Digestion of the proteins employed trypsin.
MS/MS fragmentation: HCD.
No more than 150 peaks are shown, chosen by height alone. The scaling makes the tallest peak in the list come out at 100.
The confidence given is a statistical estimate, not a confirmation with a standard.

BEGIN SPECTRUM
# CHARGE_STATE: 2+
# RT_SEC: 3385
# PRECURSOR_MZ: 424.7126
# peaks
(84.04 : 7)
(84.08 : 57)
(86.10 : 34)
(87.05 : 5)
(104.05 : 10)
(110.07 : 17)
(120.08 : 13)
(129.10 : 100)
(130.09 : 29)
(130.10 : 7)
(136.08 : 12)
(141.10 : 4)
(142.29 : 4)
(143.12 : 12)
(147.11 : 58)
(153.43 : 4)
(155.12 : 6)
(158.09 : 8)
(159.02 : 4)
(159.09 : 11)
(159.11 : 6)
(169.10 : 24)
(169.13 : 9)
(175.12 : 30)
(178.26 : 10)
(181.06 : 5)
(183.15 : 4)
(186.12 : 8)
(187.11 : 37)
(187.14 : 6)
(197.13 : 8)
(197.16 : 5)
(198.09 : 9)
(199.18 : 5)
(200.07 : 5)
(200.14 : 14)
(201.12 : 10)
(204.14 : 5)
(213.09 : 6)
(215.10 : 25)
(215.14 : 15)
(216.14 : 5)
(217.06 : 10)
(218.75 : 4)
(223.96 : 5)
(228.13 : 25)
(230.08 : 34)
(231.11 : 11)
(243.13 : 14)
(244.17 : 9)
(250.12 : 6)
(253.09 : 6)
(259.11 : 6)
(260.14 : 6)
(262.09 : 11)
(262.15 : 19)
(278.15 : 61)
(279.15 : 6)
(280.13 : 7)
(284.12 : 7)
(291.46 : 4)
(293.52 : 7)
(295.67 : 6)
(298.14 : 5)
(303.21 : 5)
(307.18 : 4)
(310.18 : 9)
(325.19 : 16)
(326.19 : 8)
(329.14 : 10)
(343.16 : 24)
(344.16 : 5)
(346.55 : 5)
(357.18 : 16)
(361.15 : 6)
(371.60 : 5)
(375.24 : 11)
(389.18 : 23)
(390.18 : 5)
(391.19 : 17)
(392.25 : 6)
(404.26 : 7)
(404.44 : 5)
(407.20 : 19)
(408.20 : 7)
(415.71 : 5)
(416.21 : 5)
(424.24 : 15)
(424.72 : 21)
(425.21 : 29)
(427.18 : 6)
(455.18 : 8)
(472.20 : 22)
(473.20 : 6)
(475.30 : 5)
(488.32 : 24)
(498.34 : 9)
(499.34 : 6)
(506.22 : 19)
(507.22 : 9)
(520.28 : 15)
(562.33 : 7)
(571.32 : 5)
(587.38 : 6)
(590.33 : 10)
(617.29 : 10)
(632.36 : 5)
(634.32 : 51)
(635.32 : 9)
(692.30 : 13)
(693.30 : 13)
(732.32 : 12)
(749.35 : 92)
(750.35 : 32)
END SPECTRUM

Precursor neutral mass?
847.411 Da, obtained as 2 × (m/z − 1.00728).

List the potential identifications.
* VDNLEMK [confident, 99%]

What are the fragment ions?
147.11,y1 +K
278.15,y2 +M
407.20,y3 +E
520.28,y4 +L
634.32,y5 +N
749.35,y6 +D
215.10,b2 +VD
329.14,b3 +N
129.10,y1-H2O
130.09,y1-NH3
260.14,y2-H2O
389.18,y3-H2O
617.29,y5-NH3
732.32,y6-NH3
187.11,a2
343.16,int(DNL)
357.18,int(NLE)
472.20,int(DNLE)
84.04,imm(E-H2O)
84.08,imm(K-NH3)
86.10,imm(L/I)
87.05,imm(N)
104.05,imm(M)
130.10,y1-H2O 13C
279.15,y2 13C
344.16,int(DNL) 13C
408.20,y3 13C
473.20,int(DNLE) 13C
635.32,y5 13C
750.35,y6 13C